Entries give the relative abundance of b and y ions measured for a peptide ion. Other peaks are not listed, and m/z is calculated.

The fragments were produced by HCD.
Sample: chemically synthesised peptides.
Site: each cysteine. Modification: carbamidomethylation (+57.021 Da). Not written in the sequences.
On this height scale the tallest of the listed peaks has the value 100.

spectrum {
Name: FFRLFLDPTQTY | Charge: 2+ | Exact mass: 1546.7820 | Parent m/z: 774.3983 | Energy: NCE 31
# m/z | INTENSITY (%) | label
182.081 | 15 | y1
283.129 | 34 | y2
411.187 | 7 | y3
451.245 | 7 | b3
470.258 | 4 | b7 2+
512.235 | 2 | y4
518.784 | 2 | b8 2+
564.329 | 5 | b4
569.308 | 4 | b9 2+
609.288 | 9 | y5
633.338 | 2 | b10 2+
683.861 | 6 | b11 2+
711.398 | 10 | b5
824.482 | 25 | b6
939.509 | 100 | b7
1036.562 | 4 | b8
1137.609 | 18 | b9
1253.652 | 3 | y10
1265.668 | 18 | b10
}

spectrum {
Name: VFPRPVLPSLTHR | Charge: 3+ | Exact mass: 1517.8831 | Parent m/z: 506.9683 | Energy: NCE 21
# m/z | INTENSITY (%) | label
247.144 | 17 | b2
355.701 | 31 | y6 2+
405.255 | 4 | b7 2+
413.226 | 4 | y3
526.310 | 2 | y4
613.342 | 4 | y5
636.880 | 100 | y11 2+
696.419 | 5 | b6
710.394 | 18 | y6
809.503 | 15 | b7
}

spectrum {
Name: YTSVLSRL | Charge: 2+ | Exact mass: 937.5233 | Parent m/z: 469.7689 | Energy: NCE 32
# m/z | INTENSITY (%) | label
132.102 | 2 | y1
265.118 | 11 | b2
288.203 | 2 | y2
352.150 | 2 | b3
375.235 | 18 | y3
488.319 | 41 | y4
587.388 | 22 | y5
674.420 | 100 | y6
775.467 | 30 | y7
}

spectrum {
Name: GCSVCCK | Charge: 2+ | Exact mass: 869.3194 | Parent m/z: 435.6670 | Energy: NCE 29
# m/z | INTENSITY (%) | label
147.113 | 5 | y1
218.059 | 27 | b2
305.091 | 4 | b3
307.143 | 28 | y2
407.156 | 7 | y6 2+
467.174 | 67 | y3
566.242 | 22 | y4
653.275 | 100 | y5
}

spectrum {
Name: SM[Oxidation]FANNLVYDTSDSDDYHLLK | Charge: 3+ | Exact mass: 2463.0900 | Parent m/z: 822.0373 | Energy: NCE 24
# m/z | INTENSITY (%) | label
147.113 | 12 | y1
235.075 | 100 | b2
260.197 | 15 | y2
337.205 | 2 | y5 2+
373.281 | 13 | y3
382.143 | 41 | b3
394.719 | 3 | y6 2+
453.180 | 16 | b4
495.748 | 10 | y8 2+
510.340 | 14 | y4
553.262 | 5 | y9 2+
567.223 | 7 | b5
596.778 | 11 | y10 2+
647.302 | 21 | y11 2+
673.403 | 13 | y5
681.266 | 27 | b6
704.815 | 15 | y12 2+
786.347 | 54 | y13 2+
788.430 | 10 | y6
794.350 | 28 | b7
835.881 | 26 | y14 2+
892.423 | 13 | y15 2+
893.419 | 22 | b8
903.457 | 11 | y7
949.444 | 13 | y16 2+
990.489 | 23 | y8
1006.466 | 29 | y17 2+
1041.984 | 35 | y18 2+
1046.415 | 3 | b18 2+
1056.482 | 3 | b9
1105.516 | 29 | y9
1115.519 | 95 | y19 2+
1171.509 | 3 | b10
1192.548 | 33 | y10
1293.596 | 23 | y11
1408.623 | 28 | y12
1571.686 | 52 | y13
1670.754 | 12 | y14
1783.839 | 1 | y15
}

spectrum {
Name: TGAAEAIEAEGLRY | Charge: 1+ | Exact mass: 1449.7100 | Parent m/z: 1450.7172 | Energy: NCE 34
# m/z | INTENSITY (%) | label
159.076 | 3 | b2
230.114 | 14 | b3
301.151 | 14 | b4
338.182 | 8 | y2
430.193 | 24 | b5
451.266 | 6 | y3
501.230 | 52 | b6
508.288 | 100 | y4
614.314 | 22 | b7
637.330 | 7 | y5
708.367 | 86 | y6
743.357 | 14 | b8
814.394 | 10 | b9
837.410 | 7 | y7
943.437 | 5 | b10
950.494 | 5 | y8
1000.458 | 5 | b11
1021.531 | 52 | y9
1113.542 | 2 | b12
1150.574 | 6 | y10
1221.611 | 4 | y11
1269.643 | 22 | b13
1292.648 | 7 | y12
1349.670 | 6 | y13
}

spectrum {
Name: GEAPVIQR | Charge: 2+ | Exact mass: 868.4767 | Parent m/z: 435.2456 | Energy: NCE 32
# m/z | INTENSITY (%) | label
175.119 | 11 | y1
187.071 | 66 | b2
258.108 | 6 | b3
303.178 | 10 | y2
306.695 | 63 | y5 2+
342.214 | 3 | y6 2+
416.262 | 53 | y3
515.330 | 44 | y4
612.383 | 100 | y5
683.420 | 29 | y6
}

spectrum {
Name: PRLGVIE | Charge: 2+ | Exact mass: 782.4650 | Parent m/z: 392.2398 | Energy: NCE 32
# m/z | INTENSITY (%) | label
148.060 | 38 | y1
212.637 | 1 | b4 2+
254.161 | 7 | b2
261.145 | 7 | y2
424.267 | 21 | b4
523.335 | 100 | b5
636.419 | 15 | b6
}